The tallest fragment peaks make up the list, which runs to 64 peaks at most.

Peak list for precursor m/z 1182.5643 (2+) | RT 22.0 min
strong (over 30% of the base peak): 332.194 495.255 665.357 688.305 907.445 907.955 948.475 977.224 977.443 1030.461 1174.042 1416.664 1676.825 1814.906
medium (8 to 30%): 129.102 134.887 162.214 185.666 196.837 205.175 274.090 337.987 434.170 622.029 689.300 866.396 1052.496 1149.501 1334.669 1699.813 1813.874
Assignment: NSSYVHGGLDSNGKPADAVYGQK
Reliability: 90%
Alternatives: nothing close
Elemental formula: C101H154N30O36
Calculated mass: 2363.1142 Da
Matched intensity: 62%
Backbone bonds with an ion: 7 of 22
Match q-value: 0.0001
From protein: Ras GTPase-activating protein-binding protein 1 (G3BP1, Q13283)
Residues: 37-59
Precursor neutral mass: 2363.114 Da
Order not fixed by the main ion series: N1-V5, G7-D10, S11-K14, P15-D17, A18-V19, G21-K23
Marked peaks: 129.102 is y1-H2O, 332.194 is y3, 434.170 is b4-H2O, 495.255 is y4, 665.357 is y6, 688.305 is b6, 907.445 is y18++, 948.475 is y9, 1030.461 is b10, 1174.042 is parent-NH3++, 1334.669 is y13, 1416.664 is b14, 1676.825 is y17, 1813.874 is y18

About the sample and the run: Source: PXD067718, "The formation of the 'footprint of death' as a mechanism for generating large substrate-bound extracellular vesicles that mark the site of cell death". Taxon: Homo sapiens. The study describes a substrate-bound membranous 'footprint of death' (FOOD) left by retracting apoptotic cells, which vesicularises into large extracellular vesicles. Label-free proteomics compared proteins in FOOD enriched in situ from A431 cells after apoptosis induction with proteins in apoptotic cells. Each sample was separated by gel electrophoresis into 10 bands analysed separately. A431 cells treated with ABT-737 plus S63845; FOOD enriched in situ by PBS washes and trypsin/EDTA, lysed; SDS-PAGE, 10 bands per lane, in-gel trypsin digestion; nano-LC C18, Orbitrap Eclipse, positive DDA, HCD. Sample conditions: strain: A431; treatment: BH3-mimetic cocktail (ABT-737 plus S63845); dose: 2.5 µM ABT-737, 0.5 µM S63845. Digested with trypsin. MS2 spectra: HCD, acquired on Orbitrap Eclipse.